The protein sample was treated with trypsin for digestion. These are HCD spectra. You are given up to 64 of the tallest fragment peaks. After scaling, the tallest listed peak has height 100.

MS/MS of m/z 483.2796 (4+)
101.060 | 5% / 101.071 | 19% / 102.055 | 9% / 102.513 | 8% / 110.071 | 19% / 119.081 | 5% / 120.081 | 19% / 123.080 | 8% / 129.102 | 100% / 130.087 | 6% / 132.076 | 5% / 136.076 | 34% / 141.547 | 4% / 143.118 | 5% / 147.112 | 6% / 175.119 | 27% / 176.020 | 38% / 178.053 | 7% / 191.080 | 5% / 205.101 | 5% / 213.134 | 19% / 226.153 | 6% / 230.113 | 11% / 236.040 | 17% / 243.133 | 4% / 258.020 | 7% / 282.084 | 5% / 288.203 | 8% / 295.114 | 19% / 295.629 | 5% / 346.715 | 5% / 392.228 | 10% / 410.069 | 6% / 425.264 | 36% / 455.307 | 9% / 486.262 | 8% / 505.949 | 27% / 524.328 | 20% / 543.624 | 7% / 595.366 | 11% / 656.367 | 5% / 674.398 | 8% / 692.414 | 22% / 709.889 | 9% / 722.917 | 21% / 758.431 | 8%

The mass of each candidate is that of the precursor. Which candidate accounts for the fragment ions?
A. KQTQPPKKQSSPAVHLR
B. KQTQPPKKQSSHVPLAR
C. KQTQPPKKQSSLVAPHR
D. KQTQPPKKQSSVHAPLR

A
The b and y ions that match come to 11 for A, 6 for B, 6 for C and 7 for D.

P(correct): 99%
Assignments: 175.119: y1, 288.203: y2, 425.264: y3, 213.134: y3^2, 524.328: y4, 595.366: y5, 692.414: y6, 346.715: y6^2, 674.398: y12^2, 722.917: y13^2, 486.262: b4, 120.081: b2-H2O^2, 656.367: internal-PKKQSS, 101.071: Q immonium, 110.071: H immonium